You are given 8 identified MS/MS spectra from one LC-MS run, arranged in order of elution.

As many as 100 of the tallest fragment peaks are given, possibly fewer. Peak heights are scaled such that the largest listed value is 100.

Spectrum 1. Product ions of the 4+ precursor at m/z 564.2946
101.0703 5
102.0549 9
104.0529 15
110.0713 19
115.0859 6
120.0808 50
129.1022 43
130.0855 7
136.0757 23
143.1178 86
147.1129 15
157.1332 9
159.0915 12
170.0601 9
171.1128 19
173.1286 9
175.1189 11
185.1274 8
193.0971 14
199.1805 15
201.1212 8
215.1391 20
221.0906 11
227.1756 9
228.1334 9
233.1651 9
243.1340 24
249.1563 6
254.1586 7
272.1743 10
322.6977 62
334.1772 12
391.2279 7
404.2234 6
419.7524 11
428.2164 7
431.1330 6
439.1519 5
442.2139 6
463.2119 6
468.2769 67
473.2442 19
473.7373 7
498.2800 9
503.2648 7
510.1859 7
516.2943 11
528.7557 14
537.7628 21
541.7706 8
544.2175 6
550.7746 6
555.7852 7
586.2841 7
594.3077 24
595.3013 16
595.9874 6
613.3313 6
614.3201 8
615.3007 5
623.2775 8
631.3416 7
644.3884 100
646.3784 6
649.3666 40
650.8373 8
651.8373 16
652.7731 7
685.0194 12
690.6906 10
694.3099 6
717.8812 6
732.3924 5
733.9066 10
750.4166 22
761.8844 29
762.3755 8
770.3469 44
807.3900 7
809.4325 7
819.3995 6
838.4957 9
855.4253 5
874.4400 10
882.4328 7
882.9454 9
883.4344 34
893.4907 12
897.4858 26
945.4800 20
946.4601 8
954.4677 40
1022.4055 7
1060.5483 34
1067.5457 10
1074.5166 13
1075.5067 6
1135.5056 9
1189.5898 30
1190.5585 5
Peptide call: FIAHDADLALLEADDPRPFK
Match confidence: 99%
Peak identities:
y5	644.3884
y5++	322.6977
immonium F	120.0808
b7	770.3469
y1-H2O	129.1022
b9	954.4677
b8	883.4344
y10++	594.3077
y9++	537.7628
y8	945.4800
y8++	473.2442
immonium H	110.0713
y1	147.1129
y9-H2O++	528.7557
y9	1074.5166
y13-H2O++	733.9066
b10	1067.5457
y7	874.4400
internal PRPF	498.2800
a2	233.1651
immonium E	102.0549
y1-NH3	130.0855
y3	391.2279
b8++	442.2139

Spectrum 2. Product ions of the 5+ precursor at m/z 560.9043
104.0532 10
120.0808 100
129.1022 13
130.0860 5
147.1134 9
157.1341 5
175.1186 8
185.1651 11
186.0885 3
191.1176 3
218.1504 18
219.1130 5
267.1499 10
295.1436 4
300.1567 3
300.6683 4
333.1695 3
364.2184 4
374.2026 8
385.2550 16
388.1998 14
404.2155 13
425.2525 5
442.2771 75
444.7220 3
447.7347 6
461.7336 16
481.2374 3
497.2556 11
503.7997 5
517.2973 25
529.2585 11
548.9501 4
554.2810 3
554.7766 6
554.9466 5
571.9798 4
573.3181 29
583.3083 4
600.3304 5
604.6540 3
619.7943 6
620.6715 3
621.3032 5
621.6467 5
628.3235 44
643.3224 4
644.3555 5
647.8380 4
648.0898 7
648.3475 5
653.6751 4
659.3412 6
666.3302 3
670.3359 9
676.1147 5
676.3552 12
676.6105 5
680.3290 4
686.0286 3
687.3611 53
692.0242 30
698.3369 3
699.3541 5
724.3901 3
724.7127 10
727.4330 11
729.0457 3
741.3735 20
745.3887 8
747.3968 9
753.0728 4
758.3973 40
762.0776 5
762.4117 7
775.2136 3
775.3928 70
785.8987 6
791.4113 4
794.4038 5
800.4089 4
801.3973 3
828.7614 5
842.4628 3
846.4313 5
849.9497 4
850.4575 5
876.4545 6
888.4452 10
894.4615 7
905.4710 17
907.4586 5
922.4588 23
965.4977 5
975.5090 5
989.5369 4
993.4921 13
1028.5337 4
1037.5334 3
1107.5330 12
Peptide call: VLSVDRDRDDNATLKLFDPLIADAK
Match confidence: 90%
Peak identities:
immonium F	120.0808
b18+++	692.0242
y5	517.2973
y2	218.1504
y1-H2O	129.1022
y4	404.2155
a2	185.1651
y7	727.4330
y1	147.1134
b20+++ isotope	762.4117
b14++	785.8987
b15++ isotope	850.4575
y1-NH3	130.0860
b20+++	762.0776
b17+++	653.6751
b11++	643.3224
y9	989.5369
b15++	849.9497
b18-H2O++	1028.5337
y7++	364.2184
b18++	1037.5334
y8	842.4628
b16+++	604.6540
y17+++	620.6715
internal IAD	300.1567
Probable second peptide in the scan: GSRPMVFFANMGPLR (3+, m/z 560.62): y1 175.1186, y3 385.2550, y4 442.2771, b5 529.2585, y5 573.3181, b6 628.3235, y6 687.3611, y7 758.3973, b7 775.3928, y8 905.4710, b8 922.4588

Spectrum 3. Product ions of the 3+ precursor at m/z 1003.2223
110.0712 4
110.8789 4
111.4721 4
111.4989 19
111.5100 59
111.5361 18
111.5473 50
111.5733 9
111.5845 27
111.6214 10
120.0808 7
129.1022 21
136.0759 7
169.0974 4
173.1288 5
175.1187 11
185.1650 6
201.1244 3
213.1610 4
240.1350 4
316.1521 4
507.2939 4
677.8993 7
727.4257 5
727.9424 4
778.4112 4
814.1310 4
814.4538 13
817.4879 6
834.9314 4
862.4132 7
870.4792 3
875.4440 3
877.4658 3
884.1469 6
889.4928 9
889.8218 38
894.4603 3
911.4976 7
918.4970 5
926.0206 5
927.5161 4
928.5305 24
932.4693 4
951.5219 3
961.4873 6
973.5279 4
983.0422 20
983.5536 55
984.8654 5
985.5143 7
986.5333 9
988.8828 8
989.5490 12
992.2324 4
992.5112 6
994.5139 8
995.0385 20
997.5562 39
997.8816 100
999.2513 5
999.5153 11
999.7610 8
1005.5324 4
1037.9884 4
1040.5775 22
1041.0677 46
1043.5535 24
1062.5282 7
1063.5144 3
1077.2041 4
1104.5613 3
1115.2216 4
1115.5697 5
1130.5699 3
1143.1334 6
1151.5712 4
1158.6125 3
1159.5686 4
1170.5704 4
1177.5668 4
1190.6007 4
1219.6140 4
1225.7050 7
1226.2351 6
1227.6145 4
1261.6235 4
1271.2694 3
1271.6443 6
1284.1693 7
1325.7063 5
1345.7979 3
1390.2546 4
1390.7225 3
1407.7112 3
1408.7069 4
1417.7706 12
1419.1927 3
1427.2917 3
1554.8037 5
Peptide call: IVEPERTILFRVPWIDDQGKVQVNR
Match confidence: 90%
Peak identities:
parent-NH3+++	997.5562
y9	1043.5535
y8	928.5305
b17++	1040.5775
b16++	983.0422
y1	175.1187
y22+++	889.4928
b11++	677.8993
y8-NH3	911.4976
immonium F	120.0808
a2	185.1650
b12++	727.4257
y13	1554.8037
b2	213.1610

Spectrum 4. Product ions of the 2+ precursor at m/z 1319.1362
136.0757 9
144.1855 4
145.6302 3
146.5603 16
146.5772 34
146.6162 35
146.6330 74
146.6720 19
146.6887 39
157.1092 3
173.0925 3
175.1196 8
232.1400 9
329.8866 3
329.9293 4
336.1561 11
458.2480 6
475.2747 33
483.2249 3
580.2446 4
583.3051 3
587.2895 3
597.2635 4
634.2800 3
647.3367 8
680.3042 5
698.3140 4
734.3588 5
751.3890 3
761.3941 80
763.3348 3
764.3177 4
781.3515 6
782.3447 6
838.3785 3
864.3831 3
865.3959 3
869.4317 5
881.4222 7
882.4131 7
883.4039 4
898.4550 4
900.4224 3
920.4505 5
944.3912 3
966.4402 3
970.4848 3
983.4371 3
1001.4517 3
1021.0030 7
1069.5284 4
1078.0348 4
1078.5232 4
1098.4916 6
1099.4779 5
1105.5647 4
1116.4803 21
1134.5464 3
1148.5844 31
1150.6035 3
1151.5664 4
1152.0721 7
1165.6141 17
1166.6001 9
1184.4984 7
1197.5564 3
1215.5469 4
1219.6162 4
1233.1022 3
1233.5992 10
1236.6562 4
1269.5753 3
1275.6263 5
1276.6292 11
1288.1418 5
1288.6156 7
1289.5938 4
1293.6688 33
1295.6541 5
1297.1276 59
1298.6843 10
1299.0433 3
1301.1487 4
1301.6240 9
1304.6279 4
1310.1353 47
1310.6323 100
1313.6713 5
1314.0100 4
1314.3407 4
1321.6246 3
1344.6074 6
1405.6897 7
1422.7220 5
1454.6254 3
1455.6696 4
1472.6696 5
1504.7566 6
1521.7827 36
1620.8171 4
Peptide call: TAYFNTTTTDVEGAPGLFFESRGR
Match confidence: 99%
Peak identities:
parent-NH3++	1310.6323
y14++	761.3941
parent-H2O++	1310.1353
y14	1521.7827
y4	475.2747
y12	1293.6688
y10-NH3	1148.5844
b10	1116.4803
y10	1165.6141
b3	336.1561
y12-NH3	1276.6292
immonium Y	136.0757
y2	232.1400
y12++	647.3367
y1	175.1196
y13-NH3	1405.6897
y19++	1021.0030
b8-H2O	882.4131
y7-NH3	881.4222
y21++ isotope	1152.0721
y14-NH3	1504.7566
b7-H2O	781.3515
b7-NH3	782.3447
b12	1344.6074
y4-NH3	458.2480
b10-H2O	1098.4916
y6-NH3	734.3588
b14	1472.6696
y16++	869.4317
b10-NH3	1099.4779
y13	1422.7220
b6-H2O	680.3042
b11	1215.5469
y21++	1151.5664
b6	698.3140
y11	1236.6562
b5	597.2635
b5-NH3	580.2446
y7	898.4550
y11-NH3	1219.6162
y20++	1078.0348
y20-NH3++	1069.5284
b9-H2O	983.4371
b4	483.2249
y18++	970.4848
b8	900.4224
b2	173.0925
y1-H2O	157.1092
y22++	1233.1022
y5-NH3	587.2895
b9	1001.4517
y6	751.3890
b14-H2O	1454.6254
b11-H2O	1197.5564

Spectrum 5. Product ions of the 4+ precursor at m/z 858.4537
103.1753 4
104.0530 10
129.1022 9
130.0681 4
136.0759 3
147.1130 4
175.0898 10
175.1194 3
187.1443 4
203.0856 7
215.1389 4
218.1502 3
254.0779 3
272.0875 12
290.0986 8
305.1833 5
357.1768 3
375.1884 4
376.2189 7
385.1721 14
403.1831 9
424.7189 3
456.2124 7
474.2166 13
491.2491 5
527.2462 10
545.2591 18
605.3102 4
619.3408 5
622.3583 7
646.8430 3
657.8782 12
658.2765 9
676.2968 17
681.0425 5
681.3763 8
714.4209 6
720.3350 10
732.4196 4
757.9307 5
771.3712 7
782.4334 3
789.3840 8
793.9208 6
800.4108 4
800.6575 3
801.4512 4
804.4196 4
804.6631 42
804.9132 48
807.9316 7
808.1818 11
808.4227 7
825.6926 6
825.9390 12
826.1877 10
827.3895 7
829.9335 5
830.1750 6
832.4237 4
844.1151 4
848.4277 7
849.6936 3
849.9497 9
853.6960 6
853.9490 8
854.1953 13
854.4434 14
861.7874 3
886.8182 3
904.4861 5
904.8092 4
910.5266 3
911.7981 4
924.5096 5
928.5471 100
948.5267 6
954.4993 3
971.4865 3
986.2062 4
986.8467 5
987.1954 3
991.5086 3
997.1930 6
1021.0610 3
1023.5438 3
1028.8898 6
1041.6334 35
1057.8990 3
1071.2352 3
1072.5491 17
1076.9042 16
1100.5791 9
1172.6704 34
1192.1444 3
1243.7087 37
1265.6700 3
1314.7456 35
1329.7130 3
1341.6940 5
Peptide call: MAGSGANALKFINDLHDRVKPSFLKDMEAVR
Match confidence: 99%
Peak identities:
y29+++	1076.9042
parent-NH3++++ isotope	854.4434
parent-NH3++++	854.1953
y30++++ isotope	825.9390
y29++++ isotope	808.1818
y6	720.3350
immonium M	104.0530
a2	175.0898
y30++++ 2nd isotope	826.1877
y30+++	1100.5791
parent-H2O++++	853.9490
y17+++ isotope	681.3763
b2	203.0856
y29++++	807.9316
y7	848.4277
y30++++	825.6926
y27+++	1028.8898
b25+++	904.4861
y17+++	681.0425
y23+++	924.5096
y5	605.3102
y25+++	986.2062
y21+++	844.1151
y21++	1265.6700
y17++	1021.0610
y11++	646.8430
b24+++	861.7874
y28+++	1057.8990
y1	175.1194
y22+++	886.8182
y22++	1329.7130
y7++	424.7189
y20++	1192.1444
Probable second peptide in the scan: DSSIAAMLPVLKDASAK (2+, m/z 858.97): y1 147.1130, y2 218.1502, b3 290.0986, y3 305.1833, y4 376.2189, b4 403.1831, y5 491.2491, b6 545.2591, y6 619.3408, b7 676.2968, b8 789.3840, y9 928.5471, y10 1041.6334, y11 1172.6704, y12 1243.7087, y13 1314.7456

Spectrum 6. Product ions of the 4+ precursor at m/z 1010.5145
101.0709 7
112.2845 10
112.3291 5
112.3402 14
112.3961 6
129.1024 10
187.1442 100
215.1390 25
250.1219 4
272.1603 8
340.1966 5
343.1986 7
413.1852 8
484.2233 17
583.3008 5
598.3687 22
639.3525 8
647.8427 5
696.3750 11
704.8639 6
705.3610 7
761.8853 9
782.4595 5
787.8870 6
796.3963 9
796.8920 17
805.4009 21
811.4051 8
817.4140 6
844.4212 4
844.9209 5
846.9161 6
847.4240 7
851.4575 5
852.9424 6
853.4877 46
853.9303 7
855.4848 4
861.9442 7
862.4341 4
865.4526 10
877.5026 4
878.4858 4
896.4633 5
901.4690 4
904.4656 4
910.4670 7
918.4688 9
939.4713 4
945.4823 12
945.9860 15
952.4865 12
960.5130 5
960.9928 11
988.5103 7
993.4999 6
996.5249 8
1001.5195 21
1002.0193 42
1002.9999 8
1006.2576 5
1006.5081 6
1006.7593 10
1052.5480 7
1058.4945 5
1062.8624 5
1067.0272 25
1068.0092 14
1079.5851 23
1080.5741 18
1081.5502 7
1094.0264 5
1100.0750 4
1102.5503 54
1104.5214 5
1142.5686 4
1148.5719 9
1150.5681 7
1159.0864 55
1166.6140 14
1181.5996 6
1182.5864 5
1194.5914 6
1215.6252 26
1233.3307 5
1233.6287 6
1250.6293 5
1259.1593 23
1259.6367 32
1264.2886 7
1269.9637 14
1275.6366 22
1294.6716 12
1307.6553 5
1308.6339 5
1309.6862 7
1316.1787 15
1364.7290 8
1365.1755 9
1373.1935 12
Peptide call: TIGAVRPSAPESQNNSLLANEGMYTKKELQDLVAYCK
Match confidence: 99%
Peak identities:
a2	187.1442
y20++	1159.0864
y19++	1102.5503
b9	853.4877
b20-H2O++	1002.0193
y21++	1215.6252
y18++	1067.0272
b2	215.1390
b11	1079.5851
y22++	1259.1593
y35+++	1275.6366
b6	598.3687
b16++	805.4009
y4	484.2233
b16-NH3++	796.8920
y16++ isotope	945.9860
y23++	1316.1787
b12	1166.6140
y24++	1373.1935
b13	1294.6716
y16++	945.4823
y6	696.3750
y1-H2O	129.1024
parent-NH3++++ 2nd isotope	1006.7593
b15++	761.8853
b16-H2O++	796.3963
y3	413.1852
y7	811.4051
b3	272.1603
immonium Q	101.0709
y11	1309.6862
y9	1052.5480
b14++ isotope	705.3610
b4	343.1986
b17++	861.9442
y20-NH3++	1150.5681
y10	1181.5996
b14++	704.8639
parent-NH3++++ isotope	1006.5081
b17-H2O++	852.9424
y18-NH3++	1058.4945
b13++	647.8427
y5	583.3008
parent-NH3++++	1006.2576
y14++	851.4575
y19-NH3++	1094.0264
y23-NH3++	1307.6553
y22-NH3++	1250.6293
y28+++	1062.8624
b8	782.4595
y2	250.1219
y8	939.4713

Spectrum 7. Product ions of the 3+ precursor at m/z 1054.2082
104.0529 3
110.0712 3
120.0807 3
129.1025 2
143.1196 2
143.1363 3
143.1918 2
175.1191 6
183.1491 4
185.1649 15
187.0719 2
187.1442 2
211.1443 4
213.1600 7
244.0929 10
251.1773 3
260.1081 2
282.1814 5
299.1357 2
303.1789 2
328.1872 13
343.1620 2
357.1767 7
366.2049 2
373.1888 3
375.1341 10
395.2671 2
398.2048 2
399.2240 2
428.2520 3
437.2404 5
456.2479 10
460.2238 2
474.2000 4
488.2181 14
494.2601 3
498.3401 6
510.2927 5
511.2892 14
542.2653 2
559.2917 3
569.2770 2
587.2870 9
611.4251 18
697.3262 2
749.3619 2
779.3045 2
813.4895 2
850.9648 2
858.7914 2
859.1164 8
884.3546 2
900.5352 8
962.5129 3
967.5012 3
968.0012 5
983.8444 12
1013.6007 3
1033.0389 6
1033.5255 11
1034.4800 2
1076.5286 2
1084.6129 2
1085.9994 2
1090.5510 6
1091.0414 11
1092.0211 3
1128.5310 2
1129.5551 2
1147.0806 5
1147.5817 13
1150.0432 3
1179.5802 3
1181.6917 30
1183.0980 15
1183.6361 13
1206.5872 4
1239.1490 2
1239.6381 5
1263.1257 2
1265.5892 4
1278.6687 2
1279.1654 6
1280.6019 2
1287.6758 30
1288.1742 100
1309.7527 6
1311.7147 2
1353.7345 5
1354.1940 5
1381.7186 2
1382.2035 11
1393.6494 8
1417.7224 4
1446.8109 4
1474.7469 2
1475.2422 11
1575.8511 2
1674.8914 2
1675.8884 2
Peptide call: LVDAGMPLALDMGSDVEHQPAISSDLPIIR
Match confidence: 99%
Peak identities:
y11	1181.6917
y24++	1287.6758
y5	611.4251
a2	185.1649
y21++ isotope	1147.5817
b3	328.1872
b5	456.2479
internal DAGM	375.1341
internal DAG	244.0929
b6	587.2870
b2	213.1600
y4	498.3401
y12	1309.7527
y1	175.1191
y24-NH3++	1279.1654
internal PLA	282.1814
internal PLALD	510.2927
y18++ isotope	968.0012
y21++	1147.0806
y13	1446.8109
a6	559.2917
a5	428.2520
immonium H	110.0712
y18++	967.5012
y9	1013.6007
immonium M	104.0529
b4	399.2240
internal PLAL	395.2671
internal AGM	260.1081
y24-H2O++	1278.6687
internal VDAG	343.1620
y7	813.4895
y28++	1474.7469
y14	1575.8511
y23++	1239.1490
b6-H2O	569.2770

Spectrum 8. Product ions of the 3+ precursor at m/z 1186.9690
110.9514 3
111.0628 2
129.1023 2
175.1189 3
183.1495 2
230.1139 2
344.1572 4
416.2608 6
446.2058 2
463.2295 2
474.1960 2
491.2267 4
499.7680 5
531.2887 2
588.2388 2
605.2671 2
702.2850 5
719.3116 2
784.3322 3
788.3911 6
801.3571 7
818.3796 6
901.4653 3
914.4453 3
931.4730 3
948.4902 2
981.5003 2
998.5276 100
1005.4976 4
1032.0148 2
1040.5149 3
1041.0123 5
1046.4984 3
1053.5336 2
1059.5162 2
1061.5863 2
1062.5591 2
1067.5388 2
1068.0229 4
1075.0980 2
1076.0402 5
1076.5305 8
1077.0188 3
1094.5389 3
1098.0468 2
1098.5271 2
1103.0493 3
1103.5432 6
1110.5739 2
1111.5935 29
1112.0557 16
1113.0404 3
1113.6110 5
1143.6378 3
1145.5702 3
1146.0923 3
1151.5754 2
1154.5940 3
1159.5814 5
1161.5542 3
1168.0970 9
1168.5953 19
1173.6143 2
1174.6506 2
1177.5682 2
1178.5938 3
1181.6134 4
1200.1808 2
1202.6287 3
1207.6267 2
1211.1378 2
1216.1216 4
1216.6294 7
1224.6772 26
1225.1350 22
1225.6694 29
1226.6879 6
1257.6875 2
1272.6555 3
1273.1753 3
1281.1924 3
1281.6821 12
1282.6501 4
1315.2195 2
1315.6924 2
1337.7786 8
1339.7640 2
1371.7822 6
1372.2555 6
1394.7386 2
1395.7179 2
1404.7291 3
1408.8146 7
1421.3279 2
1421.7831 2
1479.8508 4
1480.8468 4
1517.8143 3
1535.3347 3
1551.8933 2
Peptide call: TGANFNNVLDDIHNKLGANAAAILIPIGAEDQLR
Match confidence: 99%
Peak identities:
y9	998.5276
b23++ isotope	1168.5953
b23++	1168.0970
y12	1337.7786
b24-NH3++ isotope	1216.6294
b8-NH3	801.3571
y13	1408.8146
b8	818.3796
y7	788.3911
y3	416.2608
b22-NH3++ isotope	1103.5432
b23-NH3++	1159.5814
b20++ isotope	1041.0123
b7-NH3	702.2850
y9++	499.7680
b21++	1076.0402
b24-NH3++	1216.1216
y14 isotope	1480.8468
y14	1479.8508
b5	491.2267
b4	344.1572
b25++	1281.1924
b9	931.4730
b22-NH3++	1103.0493
y8	901.4653
b10	1046.4984
b25-NH3++	1272.6555
y1	175.1189
b9-NH3	914.4453
b20++	1040.5149
b6	605.2671
y9-NH3	981.5003
b6-NH3	588.2388
a5	463.2295
b5-NH3	474.1960
b20-NH3++	1032.0148
b3	230.1139
b7	719.3116
y4	531.2887

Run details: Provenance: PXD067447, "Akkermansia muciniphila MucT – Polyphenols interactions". Organism: Akkermansia muciniphila ATCC BAA-835. Cell pellets lysed by sonication in Tris buffer, proteins reduced, alkylated and trypsin digested; peptides analysed by nanoLC-MS/MS on an nLC1000 with an Orbitrap Exploris 480. Sample conditions: strain: MucT (ATCC BAA-835); material: cells; medium: basal medium; treatment: vehicle control; time: 21 h. Digestion protease: trypsin. Fragmentation: HCD; instrument: Orbitrap Exploris 480.